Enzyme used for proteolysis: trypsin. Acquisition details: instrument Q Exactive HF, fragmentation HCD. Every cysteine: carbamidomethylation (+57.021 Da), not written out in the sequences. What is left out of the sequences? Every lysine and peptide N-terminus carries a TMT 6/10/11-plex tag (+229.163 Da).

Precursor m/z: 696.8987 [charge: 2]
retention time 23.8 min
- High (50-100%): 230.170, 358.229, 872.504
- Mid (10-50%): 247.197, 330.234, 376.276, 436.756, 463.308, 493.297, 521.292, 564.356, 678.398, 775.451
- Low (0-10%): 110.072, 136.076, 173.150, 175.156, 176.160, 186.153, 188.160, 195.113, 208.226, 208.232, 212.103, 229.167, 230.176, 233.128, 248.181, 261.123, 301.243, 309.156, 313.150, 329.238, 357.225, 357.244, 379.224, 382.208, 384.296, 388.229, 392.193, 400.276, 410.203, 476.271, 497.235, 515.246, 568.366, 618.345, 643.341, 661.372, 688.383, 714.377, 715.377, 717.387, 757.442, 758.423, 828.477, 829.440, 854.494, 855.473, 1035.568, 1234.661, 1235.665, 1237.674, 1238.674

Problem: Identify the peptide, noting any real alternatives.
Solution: {"QYPPNTSK": "near certain, 99%"}

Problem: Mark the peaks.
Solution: y1 at 376.276, y2 at 463.308, y3 at 564.356, y4 at 678.398, y5 at 775.451, y5^2 at 388.229, y6 at 872.504, y6^2 at 436.756, y7 at 1035.568, b1 at 358.229, b2 at 521.292, b3 at 618.345, b5 at 829.440, y4-NH3 at 661.372, y5-H2O at 757.442, y5-NH3 at 758.423, y5-H2O^2 at 379.224, y6-H2O at 854.494, y6-NH3 at 855.473, a1 at 330.234, a2 at 493.297, precursor-NH3^2 at 688.383, internal PP at 195.113, internal PN at 212.103, internal YP-CO at 233.128, internal YP at 261.123, internal PPN at 309.156, internal PNT at 313.150, internal PPNT at 410.203, internal PPNTS at 497.235, imm(Y) at 136.076, intact tag at 230.170

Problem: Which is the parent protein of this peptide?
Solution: Nicotinamide phosphoribosyltransferase (NAMPT, P43490), residues 25 to 32.

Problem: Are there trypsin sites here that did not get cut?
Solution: Zero.